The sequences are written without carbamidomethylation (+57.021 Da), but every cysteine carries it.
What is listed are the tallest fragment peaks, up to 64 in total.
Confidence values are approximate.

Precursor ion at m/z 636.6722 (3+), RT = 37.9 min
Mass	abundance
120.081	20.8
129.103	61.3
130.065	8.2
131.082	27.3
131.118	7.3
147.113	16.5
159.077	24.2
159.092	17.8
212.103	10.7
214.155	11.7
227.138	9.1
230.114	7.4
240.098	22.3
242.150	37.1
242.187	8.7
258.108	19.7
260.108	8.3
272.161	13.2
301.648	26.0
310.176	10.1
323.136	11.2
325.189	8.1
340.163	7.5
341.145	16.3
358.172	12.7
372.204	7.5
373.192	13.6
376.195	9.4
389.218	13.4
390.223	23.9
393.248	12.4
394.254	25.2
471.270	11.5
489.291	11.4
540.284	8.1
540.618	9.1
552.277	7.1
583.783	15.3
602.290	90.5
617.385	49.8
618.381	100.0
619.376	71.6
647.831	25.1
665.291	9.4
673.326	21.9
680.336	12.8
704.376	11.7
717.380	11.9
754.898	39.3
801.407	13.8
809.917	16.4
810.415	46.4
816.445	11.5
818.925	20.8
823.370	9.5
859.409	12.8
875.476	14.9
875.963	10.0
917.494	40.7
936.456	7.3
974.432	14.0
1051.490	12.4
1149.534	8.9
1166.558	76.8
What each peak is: y1 at 147.11, y2 at 310.18, y4 at 552.28, y5 at 680.34, y9 at 1166.56, y9(2+) at 583.78, y10(2+) at 647.83, y11(2+) at 704.38, y12(2+) at 754.90, y13(2+) at 818.93, y14(2+) at 875.48, b2 at 159.08, b3 at 272.16, y1-H2O at 129.10, y9-NH3 at 1149.53, y13-H2O(2+) at 809.92, y13-NH3(2+) at 810.42, a2 at 131.08, Imm-F at 120.08
Leading candidate: SALQTLKPNFQQNQYK (0.99)
PTMs: none; Molecular formula: C85H134N24O26; Monoisotopic mass: 1906.9901 Da; Intensity explained: 35%; Backbone bonds with an ion: 10 of 15; Protein: Spermatogenesis-associated protein 22 (SPATA22, Q8NHS9); Precursor neutral mass: 1906.995 Da; Stretches of unproven order: S1-A2, P8-Q11, N13-Q14

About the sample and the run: Organism(s): Homo sapiens. MS/MS fragmentation: HCD.